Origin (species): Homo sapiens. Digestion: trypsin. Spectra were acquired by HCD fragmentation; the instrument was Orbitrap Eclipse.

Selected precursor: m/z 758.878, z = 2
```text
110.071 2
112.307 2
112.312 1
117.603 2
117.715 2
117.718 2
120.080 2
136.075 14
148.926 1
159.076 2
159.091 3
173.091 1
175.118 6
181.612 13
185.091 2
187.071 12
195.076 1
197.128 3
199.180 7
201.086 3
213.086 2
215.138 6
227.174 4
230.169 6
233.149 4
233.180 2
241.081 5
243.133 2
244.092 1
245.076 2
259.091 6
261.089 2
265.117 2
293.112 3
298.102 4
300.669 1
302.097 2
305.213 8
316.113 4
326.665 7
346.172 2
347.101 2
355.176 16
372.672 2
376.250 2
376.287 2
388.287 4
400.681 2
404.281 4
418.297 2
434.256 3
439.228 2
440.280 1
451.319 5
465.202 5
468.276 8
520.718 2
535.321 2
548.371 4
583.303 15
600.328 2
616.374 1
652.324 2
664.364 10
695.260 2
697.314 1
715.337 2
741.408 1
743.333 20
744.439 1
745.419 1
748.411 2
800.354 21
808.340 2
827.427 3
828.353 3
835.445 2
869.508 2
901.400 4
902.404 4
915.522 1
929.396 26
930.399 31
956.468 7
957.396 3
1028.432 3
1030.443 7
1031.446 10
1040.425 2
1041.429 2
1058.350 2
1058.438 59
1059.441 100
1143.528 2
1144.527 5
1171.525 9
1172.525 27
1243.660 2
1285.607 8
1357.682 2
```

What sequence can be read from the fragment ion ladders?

The neutral mass is 1515.741 Da for the 2+ precursor at m/z 758.878.

b series read N-terminus first; origin at a proton (1.007):
b1 468.276: +467.269 = Y with the terminal +304.21
b2 583.303: +115.027 = D
b3 743.333: +160.030 = C(+57.02)
b4 800.354: +57.021 = G
b5 929.396: +129.042 = E
b6 1058.438: +129.042 = E
b7 1171.525: +113.087 = L/I
From: last b ion; to: whole peptide (MH+ - H2O); difference: 327.21 = a gap, not read here

Putting the steps together: [TMTpro]-YDC[Carbamidomethyl]GEEL[gap 327.21]. This is not a full sequence. I and L are not distinguished.

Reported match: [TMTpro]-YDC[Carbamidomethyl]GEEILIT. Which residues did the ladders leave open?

327.21: LIT, 327.216 by calculation
Peptide mass: 1515.745 Da (calculated).

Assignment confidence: 99%
Assignments: 136.075 is immonium Y | 215.138 is y2-H2O | 233.149 is y2 | 298.102 is GEE-H2O internal | 305.213 is tag ion | 316.113 is GEE internal | 347.101 is C[Carbamidomethyl]GE internal | 440.280 is a1 | 468.276 is b1 | 583.303 is b2 | 715.337 is a3 | 743.333 is b3 | 800.354 is b4 | 901.400 is a5 | 902.404 is a5 iso1 | 929.396 is b5 | 1030.443 is a6 | 1031.446 is a6 iso1 | 1040.425 is b6-H2O | 1041.429 is b6-H2O iso1 | 1058.438 is b6 | 1143.528 is a7 | 1171.525 is b7